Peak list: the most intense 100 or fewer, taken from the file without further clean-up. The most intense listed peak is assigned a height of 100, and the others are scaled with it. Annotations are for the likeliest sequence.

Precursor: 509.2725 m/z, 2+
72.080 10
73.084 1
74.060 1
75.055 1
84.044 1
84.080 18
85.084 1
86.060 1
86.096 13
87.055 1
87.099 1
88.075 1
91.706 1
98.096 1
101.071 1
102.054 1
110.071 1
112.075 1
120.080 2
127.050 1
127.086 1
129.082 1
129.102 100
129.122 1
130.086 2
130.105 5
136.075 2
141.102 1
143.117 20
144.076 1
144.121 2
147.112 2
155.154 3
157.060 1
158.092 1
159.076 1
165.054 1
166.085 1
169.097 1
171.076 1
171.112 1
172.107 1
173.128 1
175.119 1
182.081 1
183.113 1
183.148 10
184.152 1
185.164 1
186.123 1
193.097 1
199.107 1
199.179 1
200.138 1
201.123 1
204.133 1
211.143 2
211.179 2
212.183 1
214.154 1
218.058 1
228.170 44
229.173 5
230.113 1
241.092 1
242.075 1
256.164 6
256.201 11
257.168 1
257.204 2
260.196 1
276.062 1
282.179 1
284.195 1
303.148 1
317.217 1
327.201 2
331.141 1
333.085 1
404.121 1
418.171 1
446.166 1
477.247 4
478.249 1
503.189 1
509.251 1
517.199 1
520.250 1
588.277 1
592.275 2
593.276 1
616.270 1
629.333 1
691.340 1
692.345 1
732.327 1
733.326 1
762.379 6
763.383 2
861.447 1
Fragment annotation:
y1 +K 147.112
y2 +I 260.196
y3 +G 317.217
y4 +C(+57.02) 477.247
y5 +D 592.275
y6 +V 691.340
y7 +A 762.379
y8 +V 861.447
b2 +(+57.02)-VV 256.164
b3 +A 327.201
y1-NH3 130.086
a1 129.102
a2 228.170
VA-CO internal 143.117
VA internal 171.112
C(+57.02)G internal 218.058
DC(+57.02) internal 276.062
C(+57.02)GI internal 331.141
DC(+57.02)G internal 333.085
AVDC(+57.02) internal 446.166
immonium V 72.080
immonium K-NH3 84.080
immonium L/I 86.096
immonium V iso1 73.084
immonium K-NH3 iso1 85.084
immonium L/I iso1 87.099
a1 iso1 130.105
VA-CO internal iso1 144.121
a2 iso1 229.173
b2 iso1 257.168
y4 iso1 478.249
y5 iso1 593.276
y6 iso1 692.345
y7 iso1 763.383
Sequence: (+57.02)-VVAVDC(+57.02)GIK
Certainty: 75%
Close rivals: another sequence or form [25%]
Observed mass: 1016.530 Da

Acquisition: Proteolytic enzyme: trypsin. The fragments were produced by HCD.